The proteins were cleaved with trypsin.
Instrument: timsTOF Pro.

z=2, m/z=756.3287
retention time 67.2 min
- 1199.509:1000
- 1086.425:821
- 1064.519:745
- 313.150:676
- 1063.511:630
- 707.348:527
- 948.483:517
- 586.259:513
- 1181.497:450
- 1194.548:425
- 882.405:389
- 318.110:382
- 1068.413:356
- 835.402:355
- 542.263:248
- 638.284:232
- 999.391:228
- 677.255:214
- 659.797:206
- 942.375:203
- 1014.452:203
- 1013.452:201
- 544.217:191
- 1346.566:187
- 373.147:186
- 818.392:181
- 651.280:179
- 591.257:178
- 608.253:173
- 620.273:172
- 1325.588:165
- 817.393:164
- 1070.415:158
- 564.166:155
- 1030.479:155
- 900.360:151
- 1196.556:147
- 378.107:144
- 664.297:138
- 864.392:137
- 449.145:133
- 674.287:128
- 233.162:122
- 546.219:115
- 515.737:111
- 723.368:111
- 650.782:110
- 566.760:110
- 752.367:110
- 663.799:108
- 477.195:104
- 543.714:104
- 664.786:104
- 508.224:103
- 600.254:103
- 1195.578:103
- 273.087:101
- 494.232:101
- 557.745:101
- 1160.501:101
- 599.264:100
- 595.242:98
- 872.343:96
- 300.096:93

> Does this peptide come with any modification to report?
No, nothing to report.

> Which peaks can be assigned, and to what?
b(3)-H2O	300.096
y(2)	313.150
b(3)	318.110
b(4)	449.145
internal-DLQH	494.232
b(10) 2+	543.714
b(5)	564.166
b(11)-H2O 2+	591.257
b(11) 2+	600.254
b(12)-H2O 2+	664.786
b(6)	677.255
y(6)	707.348
y(7)-H2O	817.393
y(7)	835.402
b(8)	942.375
y(8)	948.483
b(9)	999.391
y(9)	1063.511
y(9) iso1	1064.519
b(10)-H2O	1068.413
b(10)	1086.425
b(11)-H2O	1181.497
y(10)	1194.548
b(11)	1199.509
y(11)	1325.588
b(12)	1346.566

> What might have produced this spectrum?
GEMMDLQHGSLFF 0.99

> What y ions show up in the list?
y2, y6, y7, y8, y9, y10 and y11.

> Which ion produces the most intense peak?
m/z 1199.509 is identified as b(11), representing the first 11 residues (GEMMDLQHGSL), charge 1+.

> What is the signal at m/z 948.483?
m/z 948.483 is due to y(8), that is, the last 8 residues (LQHGSLFF), charge 1+.